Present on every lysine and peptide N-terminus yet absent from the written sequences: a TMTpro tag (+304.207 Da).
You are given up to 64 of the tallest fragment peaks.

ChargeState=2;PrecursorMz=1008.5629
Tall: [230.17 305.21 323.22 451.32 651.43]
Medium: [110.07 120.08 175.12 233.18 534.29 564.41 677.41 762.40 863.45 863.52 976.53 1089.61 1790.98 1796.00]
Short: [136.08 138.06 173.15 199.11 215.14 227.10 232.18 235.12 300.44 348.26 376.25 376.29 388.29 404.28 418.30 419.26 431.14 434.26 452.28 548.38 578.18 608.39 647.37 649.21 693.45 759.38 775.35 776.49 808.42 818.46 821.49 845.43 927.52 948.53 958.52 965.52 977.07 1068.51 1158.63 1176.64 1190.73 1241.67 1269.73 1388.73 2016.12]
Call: NDLDTLLSM(+15.99)EIK
Confidence: firm
Mods: oxidation on M9 | Elemental formula: C75[13C]14H152N16[15N]4O29S | Error: +0.3 ppm | Matched intensity: 45% | Precursor neutral mass: 2015.111 Da | Stretches of unproven order: none
Annotation: 451.32 [y1] | 564.41 [y2] | 693.45 [y3] | 927.52 [y5] | 419.26 [b1] | 534.29 [b2] | 647.37 [b3] | 762.40 [b4] | 863.45 [b5] | 976.53 [b6] | 1089.61 [b7] | 1176.64 [b8] | 776.49 [y4-64] | 863.52 [y5-64] | 1190.73 [y8-64] | 845.43 [b5-18] | 958.52 [b6-18] | 1158.63 [b8-18] | 1388.73 [b10-64] | 948.53 [a6] | 2016.12 [prec] | 305.21 [cleaved tag]

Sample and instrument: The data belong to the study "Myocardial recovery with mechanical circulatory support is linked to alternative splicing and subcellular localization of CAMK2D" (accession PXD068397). Species: Homo sapiens. Protease: trypsin. Acquired on Q Exactive HF-X. Fragment m/z values are singly charged equivalents where a charge could be assigned, and as recorded otherwise.